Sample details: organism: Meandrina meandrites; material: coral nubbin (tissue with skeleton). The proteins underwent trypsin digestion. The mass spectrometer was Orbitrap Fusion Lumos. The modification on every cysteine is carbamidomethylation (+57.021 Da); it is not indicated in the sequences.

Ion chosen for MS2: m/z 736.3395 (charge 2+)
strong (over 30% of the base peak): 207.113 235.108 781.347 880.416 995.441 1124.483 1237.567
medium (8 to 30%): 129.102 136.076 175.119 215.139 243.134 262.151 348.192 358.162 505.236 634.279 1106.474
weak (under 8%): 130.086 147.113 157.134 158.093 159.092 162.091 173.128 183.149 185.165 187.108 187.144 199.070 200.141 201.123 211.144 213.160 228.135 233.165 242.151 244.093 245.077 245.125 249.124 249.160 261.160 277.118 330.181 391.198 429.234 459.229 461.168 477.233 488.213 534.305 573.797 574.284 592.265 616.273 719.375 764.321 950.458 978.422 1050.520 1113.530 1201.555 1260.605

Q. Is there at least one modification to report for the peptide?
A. The answer is no.

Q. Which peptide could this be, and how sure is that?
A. SFLEDVFENESR
Assignment confidence: 99%
Other contenders: none found

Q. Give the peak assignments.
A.
175.119	y1
262.151	y2
391.198	y3
505.236	y4
634.279	y5
781.347	y6
880.416	y7
995.441	y8
1124.483	y9
1237.567	y10
235.108	b2
348.192	b3
477.233	b4
592.265	b5
158.093	y1-NH3
245.125	y2-NH3
488.213	y4-NH3
616.273	y5-H2O
764.321	y6-NH3
978.422	y8-NH3
1106.474	y9-H2O
330.181	b3-H2O
459.229	b4-H2O
207.113	a2
215.139	LE-CO internal
233.165	FL-CO internal
243.134	LE internal
244.093	EN internal
245.077	ED internal
249.124	FE-CO internal
261.160	FL internal
277.118	FE internal
358.162	LED internal

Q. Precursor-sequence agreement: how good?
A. Against the calculated m/z of 736.3386, the error is +1.2 ppm.

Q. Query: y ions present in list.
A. y1, y2, y3, y4, y5, y6, y7, y8, y9 and y10.

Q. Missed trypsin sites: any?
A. Missed cleavages: none.

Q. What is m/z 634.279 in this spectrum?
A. The identity of the m/z 634.279 peak is y5: the last 5 residues (ENESR), charge 1+.